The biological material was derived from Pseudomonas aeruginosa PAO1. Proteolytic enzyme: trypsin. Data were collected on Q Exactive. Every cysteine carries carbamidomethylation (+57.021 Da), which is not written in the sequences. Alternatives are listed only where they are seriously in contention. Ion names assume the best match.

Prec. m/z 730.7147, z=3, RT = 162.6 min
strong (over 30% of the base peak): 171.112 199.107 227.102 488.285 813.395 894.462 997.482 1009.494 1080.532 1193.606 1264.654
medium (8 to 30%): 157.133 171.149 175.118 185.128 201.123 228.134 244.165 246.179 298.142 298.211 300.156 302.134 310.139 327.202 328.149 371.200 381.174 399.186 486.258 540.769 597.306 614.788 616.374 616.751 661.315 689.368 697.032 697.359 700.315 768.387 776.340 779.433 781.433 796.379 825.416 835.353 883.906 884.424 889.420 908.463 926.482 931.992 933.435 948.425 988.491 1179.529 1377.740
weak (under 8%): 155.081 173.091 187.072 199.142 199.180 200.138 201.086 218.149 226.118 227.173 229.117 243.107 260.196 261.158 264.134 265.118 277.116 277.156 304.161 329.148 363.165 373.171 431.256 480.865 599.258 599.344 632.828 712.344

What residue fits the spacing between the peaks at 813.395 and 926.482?
Observed 113.087, residue mass 113.084, matched to leucine or isoleucine (L/I).

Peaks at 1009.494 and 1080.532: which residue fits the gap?
gap=71.038; residue=alanine (A); residue mass=71.037

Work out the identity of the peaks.
- y2 +VK, 246.179
- y5 +GGA, 431.256
- y6 +G, 488.285
- y7 +K, 616.374
- y8 +Y, 779.433
- y9 +D, 894.462
- y10 +D, 1009.494
- y11 +A, 1080.532
- y11++, 540.769
- y12 +I, 1193.606
- y12++, 597.306
- y13 +A, 1264.654
- y13++, 632.828
- y14 +L, 1377.740
- y14++, 689.368
- y16++ +AL, 781.433
- y19++ +ATE, 931.992
- y21+++ +PE, 697.032
- b2 +TP, 199.107
- b3 +E, 328.149
- b4 +A, 399.186
- b7 +TEA, 700.315
- b8 +L, 813.395
- b9 +L, 926.482
- y7-NH3, 599.344
- b3-H2O, 310.139
- b4-H2O, 381.174
- b9-H2O, 908.463
- a2, 171.112
- a3, 300.156
- internal-AT-H2O, 155.081
- internal-AL-CO, 157.133
- internal-AT, 173.091
- internal-AL, 185.128
- internal-AD, 187.072
- internal-LL-CO, 199.180
- internal-EA, 201.086
- internal-PE, 227.102
- internal-LL, 227.173
- internal-GAV, 228.134
- internal-GGGA, 243.107
- internal-ALL, 298.211
- internal-EAT, 302.134
- internal-ATEA, 373.171

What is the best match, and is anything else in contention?
TPEATEALLAIADDYKGGGAVK - 99%